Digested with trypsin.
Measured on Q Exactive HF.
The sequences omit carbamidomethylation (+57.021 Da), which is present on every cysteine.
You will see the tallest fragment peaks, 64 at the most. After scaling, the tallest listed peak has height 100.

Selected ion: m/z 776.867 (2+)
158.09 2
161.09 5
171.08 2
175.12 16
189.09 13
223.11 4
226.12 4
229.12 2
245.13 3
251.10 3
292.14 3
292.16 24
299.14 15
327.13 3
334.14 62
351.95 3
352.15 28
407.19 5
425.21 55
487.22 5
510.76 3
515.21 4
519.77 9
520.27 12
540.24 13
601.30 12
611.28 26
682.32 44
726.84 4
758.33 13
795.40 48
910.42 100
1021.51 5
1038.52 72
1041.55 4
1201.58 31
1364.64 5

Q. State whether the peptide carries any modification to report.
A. Nope.

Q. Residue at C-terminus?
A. R, arginine.

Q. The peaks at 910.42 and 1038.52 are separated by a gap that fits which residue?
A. The gap is 128.10, which matches lysine (K), residue mass 128.09.

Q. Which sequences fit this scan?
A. {"TSYYKDLAADYSR": "99%"}

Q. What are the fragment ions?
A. {"158.09": "y1-NH3", "161.09": "a2", "171.08": "b2-H2O", "175.12": "y1", "189.09": "b2", "223.11": "SY-CO internal", "229.12": "DL internal", "245.13": "y2-NH3", "251.10": "SY internal", "292.16": "YK internal", "334.14": "b3-H2O", "352.15": "b3", "407.19": "YKD internal", "425.21": "y3", "487.22": "a4", "510.76": "y9-H2O++", "515.21": "b4", "519.77": "y9++", "520.27": "y9++ iso1", "540.24": "y4", "601.30": "y10++", "611.28": "y5", "682.32": "y6", "758.33": "b6", "795.40": "y7", "910.42": "y8", "1038.52": "y9", "1201.58": "y10", "1364.64": "y11"}